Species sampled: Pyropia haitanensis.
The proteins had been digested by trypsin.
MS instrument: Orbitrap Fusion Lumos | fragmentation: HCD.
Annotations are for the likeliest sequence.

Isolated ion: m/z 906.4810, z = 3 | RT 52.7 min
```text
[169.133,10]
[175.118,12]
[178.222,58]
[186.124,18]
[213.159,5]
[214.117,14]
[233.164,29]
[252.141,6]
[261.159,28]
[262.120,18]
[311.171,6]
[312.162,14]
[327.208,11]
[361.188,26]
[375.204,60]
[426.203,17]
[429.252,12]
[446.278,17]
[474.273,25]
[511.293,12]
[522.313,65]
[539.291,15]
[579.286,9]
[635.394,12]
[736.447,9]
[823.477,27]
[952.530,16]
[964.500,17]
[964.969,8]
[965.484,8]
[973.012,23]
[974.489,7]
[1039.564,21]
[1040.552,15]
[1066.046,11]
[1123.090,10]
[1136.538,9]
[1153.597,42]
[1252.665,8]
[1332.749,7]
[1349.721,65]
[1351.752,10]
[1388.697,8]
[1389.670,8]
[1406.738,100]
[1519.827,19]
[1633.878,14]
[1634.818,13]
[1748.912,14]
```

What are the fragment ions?
y1 (175.118), int(NV-CO) (186.124), int(VL) (213.159), int(NV) (214.117), a2 (233.164), b2 (261.159), int(FN) (262.120), int(PVN) (311.171), int(FNV) (361.188), b3 (375.204), a4 (446.278), b4 (474.273), y4 (522.313), y5 (635.394), y6 (736.447), y7 (823.477), y8 (952.530), y18-NH3 2+ (964.500), y18 2+ (973.012), y9 (1039.564), y20 2+ (1066.046), y10 (1153.597), y11 (1252.665), y12 (1349.721), y13 (1406.738), y14 (1519.827), y15 (1633.878), y16 (1748.912)

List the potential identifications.
IFNVLGEPVDNLGPVNSESTLPIHR
Match confidence: almost certain, 99%

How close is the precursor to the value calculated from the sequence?
Calculation gives m/z 906.4801, hence an error of +1.0 ppm.

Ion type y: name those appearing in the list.
y1, y4, y5, y6, y7, y8, y9, y10, y11, y12, y13, y14, y15, y16, y18 and y20.

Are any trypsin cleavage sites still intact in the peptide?
Zero missed sites.